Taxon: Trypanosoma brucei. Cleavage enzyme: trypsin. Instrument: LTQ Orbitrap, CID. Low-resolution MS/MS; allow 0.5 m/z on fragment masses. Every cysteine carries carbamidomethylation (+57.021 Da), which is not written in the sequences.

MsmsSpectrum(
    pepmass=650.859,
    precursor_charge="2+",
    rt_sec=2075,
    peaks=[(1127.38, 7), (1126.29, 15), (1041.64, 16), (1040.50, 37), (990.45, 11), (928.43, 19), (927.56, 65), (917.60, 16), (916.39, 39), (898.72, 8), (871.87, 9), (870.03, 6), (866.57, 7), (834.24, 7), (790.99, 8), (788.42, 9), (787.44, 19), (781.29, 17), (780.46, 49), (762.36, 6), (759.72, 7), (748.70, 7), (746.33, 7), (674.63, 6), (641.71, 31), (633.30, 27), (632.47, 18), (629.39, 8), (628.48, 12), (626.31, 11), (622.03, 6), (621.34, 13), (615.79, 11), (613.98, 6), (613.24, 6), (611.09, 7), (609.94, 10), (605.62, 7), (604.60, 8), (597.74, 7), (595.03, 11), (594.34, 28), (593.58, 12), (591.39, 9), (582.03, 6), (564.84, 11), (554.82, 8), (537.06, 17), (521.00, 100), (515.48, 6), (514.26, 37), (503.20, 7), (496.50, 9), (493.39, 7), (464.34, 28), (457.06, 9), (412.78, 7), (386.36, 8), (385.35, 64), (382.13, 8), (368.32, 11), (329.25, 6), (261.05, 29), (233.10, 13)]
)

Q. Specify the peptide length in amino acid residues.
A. 10 amino acid residues.

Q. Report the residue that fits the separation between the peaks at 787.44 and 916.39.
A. The gap equals 128.95 and corresponds to glutamate (E), which has a residue mass of 129.04.

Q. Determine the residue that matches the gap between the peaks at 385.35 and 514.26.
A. The gap equals 128.91 and corresponds to glutamate (E), which has a residue mass of 129.04.

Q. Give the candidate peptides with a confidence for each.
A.
  LFLFEHEPLR | very strong, 99%

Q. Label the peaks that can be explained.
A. a2 at 233.10 | b2 at 261.05 | y3 at 385.35 | y3 iso1 at 386.36 | y7²⁺ at 464.34 | a4 at 493.39 | b4-H2O at 503.20 | y4 at 514.26 | y8²⁺ or b4 at 521.00 | y9²⁺ at 594.34 | precursor-H2O²⁺ at 641.71 | y6-H2O at 762.36 | y6 at 780.46 | y6 iso1 at 781.29 | b6 at 787.44 | b6 iso1 at 788.42 | b7 at 916.39 | y7 at 927.56 | y7 iso1 at 928.43 | y8 at 1040.50 | y8 iso1 at 1041.64

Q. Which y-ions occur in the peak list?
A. y3, y4, y6, y7, y8 and y9.

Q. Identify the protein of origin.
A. MYND-type domain-containing protein (Tb07.21H15.320, Q57XS7), residues 58 to 67.

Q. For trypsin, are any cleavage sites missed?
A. No.